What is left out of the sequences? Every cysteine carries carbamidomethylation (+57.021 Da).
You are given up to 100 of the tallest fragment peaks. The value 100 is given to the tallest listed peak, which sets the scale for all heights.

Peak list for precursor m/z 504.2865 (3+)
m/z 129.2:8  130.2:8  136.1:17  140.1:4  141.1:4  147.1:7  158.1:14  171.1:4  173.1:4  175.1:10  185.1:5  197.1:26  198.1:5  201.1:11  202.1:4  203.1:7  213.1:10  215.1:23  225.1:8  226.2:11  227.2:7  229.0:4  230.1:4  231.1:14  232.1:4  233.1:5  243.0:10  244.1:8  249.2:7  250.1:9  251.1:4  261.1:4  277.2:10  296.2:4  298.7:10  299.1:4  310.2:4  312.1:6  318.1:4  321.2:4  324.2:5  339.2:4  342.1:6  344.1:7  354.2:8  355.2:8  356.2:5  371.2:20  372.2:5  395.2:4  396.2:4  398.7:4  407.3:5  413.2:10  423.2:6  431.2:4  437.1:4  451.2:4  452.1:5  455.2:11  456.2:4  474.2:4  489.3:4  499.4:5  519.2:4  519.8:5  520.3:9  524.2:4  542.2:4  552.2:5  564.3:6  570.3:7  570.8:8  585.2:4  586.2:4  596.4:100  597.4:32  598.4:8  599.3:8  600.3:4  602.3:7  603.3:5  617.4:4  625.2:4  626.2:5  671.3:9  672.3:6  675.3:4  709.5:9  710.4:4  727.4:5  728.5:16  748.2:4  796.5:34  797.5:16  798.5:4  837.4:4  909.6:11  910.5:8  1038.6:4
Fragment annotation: {"175.1": "y1+", "371.2": "y3+", "499.4": "y4+", "250.1": "y4++", "596.4": "y5+", "298.7": "y5++", "709.5": "y6+", "796.5": "y7+", "398.7": "y7++", "909.6": "y8+", "1038.6": "y9+", "520.3": "y9++", "570.3": "y10++", "243.0": "b2+", "602.3": "b5+", "158.1": "y1-NH3+", "225.1": "b2-H2O+", "215.1": "a2+", "344.1": "a3+", "354.2": "y3-NH3+ or b3-H2O+", "455.2": "y8++ or b4-H2O+", "597.4": "y5+ isotope", "710.4": "y6+ isotope", "797.5": "y7+ isotope", "910.5": "y8+ isotope"}
Rank 1: ELETELSIPKPVR (0.99)
Monoisotopic mass: 1509.8403 Da
Precursor error: -1.7 ppm
Share of listed intensity explained: 45%
Backbone bonds with an ion: 10 of 12
Protein: Assimilatory nitrite reductase (Ferredoxin) (Tery_1068, Q116Y7)
Observed mass: 1509.838 Da

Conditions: The sample was taken from Trichodesmium erythraeum IMS101. The proteins were cleaved with trypsin. The instrument used was Orbitrap Fusion. Fragment masses are of low resolution, good to about 0.5 m/z.